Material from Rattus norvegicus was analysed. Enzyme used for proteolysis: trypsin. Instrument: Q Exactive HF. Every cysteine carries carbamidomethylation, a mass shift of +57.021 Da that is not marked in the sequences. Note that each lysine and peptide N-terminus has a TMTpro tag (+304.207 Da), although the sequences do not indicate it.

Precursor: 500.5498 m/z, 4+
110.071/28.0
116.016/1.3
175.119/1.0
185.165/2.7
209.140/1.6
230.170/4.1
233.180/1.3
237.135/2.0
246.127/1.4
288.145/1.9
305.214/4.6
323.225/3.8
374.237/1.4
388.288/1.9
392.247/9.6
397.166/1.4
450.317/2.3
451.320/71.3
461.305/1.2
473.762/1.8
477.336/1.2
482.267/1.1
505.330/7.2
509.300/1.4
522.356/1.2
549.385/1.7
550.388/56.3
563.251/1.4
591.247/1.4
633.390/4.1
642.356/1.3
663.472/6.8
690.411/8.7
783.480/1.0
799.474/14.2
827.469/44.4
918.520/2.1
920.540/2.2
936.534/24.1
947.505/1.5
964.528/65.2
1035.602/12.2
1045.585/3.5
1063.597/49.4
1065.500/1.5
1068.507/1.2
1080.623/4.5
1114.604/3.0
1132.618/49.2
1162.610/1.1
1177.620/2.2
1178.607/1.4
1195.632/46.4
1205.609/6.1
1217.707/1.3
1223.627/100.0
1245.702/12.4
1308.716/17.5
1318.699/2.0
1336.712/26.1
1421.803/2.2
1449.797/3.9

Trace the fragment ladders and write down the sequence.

Precursor: m/z 500.5498; charge: 4+; neutral mass: 1998.170 Da.

y ladder, read from the C-terminal end, beginning with water plus a proton (19.018):
y1 451.320: +432.302 = K(+304.21)
y2 550.388: +99.068 = V
y3 663.472: +113.084 = L/I
Subtract the last y ion from the whole peptide (MH+): 1335.71 = a gap, left open

b series, N-terminal residue first, counted from a proton (1.007):
b1 392.247: +391.240 = S with the terminal +304.21
b2 505.330: +113.083 = L/I
b3 633.390: +128.060 = Q
b4 690.411: +57.021 = G
b5 827.469: +137.058 = H
b6 964.528: +137.059 = H
b7 1063.597: +99.069 = V
b8 1223.627: +160.030 = C(+57.02)
b9 1336.712: +113.085 = L/I
b10 1449.797: +113.085 = L/I
Whole peptide (MH+, less water) minus the last b ion: 531.37 = a mass that would fit K(+304.21) + V

Result: SIQGHHVCLLVK, 1998.169 Da (calculated). These steps cannot tell L from I.

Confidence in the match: confident
Explained peaks: {"b8": 1223.63, "y1": 451.32, "b6": 964.53, "y2": 550.39, "b7": 1063.60, "a8": 1195.63, "b5": 827.47, "imm. H": 110.07, "b9": 1336.71, "a6": 936.53, "a9": 1308.72, "a5": 799.47, "a7": 1035.60, "b1": 392.25, "b4": 690.41, "b2": 505.33, "y3": 663.47, "b8-H2O": 1205.61, "cleaved tag": 305.21, "b3": 633.39, "b10": 1449.80, "b7-H2O": 1045.59, "a10": 1421.80, "int(HV)": 237.14, "b9-H2O": 1318.70, "b6-H2O²⁺": 473.76, "int(HV-CO)": 209.14, "b6-NH3": 947.51, "int(HVC)": 397.17, "a2": 477.34}